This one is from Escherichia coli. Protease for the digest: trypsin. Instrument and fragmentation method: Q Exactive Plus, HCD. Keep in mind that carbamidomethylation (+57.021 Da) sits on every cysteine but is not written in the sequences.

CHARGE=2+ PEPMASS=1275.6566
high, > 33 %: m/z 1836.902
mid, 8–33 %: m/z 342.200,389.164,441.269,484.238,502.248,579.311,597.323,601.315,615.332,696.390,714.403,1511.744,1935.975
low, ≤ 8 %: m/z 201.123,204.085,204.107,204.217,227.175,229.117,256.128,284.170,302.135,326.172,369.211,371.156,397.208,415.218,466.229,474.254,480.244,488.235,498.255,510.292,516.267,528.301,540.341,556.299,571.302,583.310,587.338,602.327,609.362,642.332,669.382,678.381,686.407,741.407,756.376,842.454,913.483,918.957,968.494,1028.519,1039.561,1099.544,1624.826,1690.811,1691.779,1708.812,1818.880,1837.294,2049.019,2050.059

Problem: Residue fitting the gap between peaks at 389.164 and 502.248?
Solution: A difference of 113.084 is observed; it matches leucine or isoleucine (L/I), residue mass 113.084.

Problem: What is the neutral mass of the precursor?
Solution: Using (m/z − 1.00728) × 2, the mass is 2549.299 Da.

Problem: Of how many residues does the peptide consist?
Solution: Peptide length = 24 residues.

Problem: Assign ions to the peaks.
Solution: 284.170 y2 +HK | 571.302 y4 +TW | 642.332 y5 +A | 741.407 y6 +V | 842.454 y7 +T | 913.483 y8 +A | 1028.519 y9 +D | 1099.544 y10 +A | 1511.744 y14 | 756.376 y14^2 | 1624.826 y15 +L | 1836.902 y17 +PD | 918.957 y17^2 | 1935.975 y18 +V | 968.494 y18^2 | 389.164 b4 | 502.248 b5 +I | 615.332 b6 +L | 714.403 b7 +V | 1039.561 b10 +PDL | 1818.880 y17-H2O | 256.128 b3-H2O | 371.156 b4-H2O | 484.238 b5-H2O | 597.323 b6-H2O | 696.390 b7-H2O | 474.254 a5 | 587.338 a6 | 686.407 a7 | 201.123 internal-TV | 227.175 internal-IL | 229.117 internal-DI | 302.135 internal-SVD | 326.172 internal-PDL | 342.200 internal-DIL | 415.218 internal-SVDI | 441.269 internal-VDIL

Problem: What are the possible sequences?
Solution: SSVDILVPDLPESVADATVATWHK
Match confidence: confident

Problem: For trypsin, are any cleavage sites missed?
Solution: It has none.

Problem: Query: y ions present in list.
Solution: y2, y4, y5, y6, y7, y8, y9, y10, y14, y15, y17 and y18.

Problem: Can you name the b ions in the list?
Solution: b4, b5, b6, b7 and b10.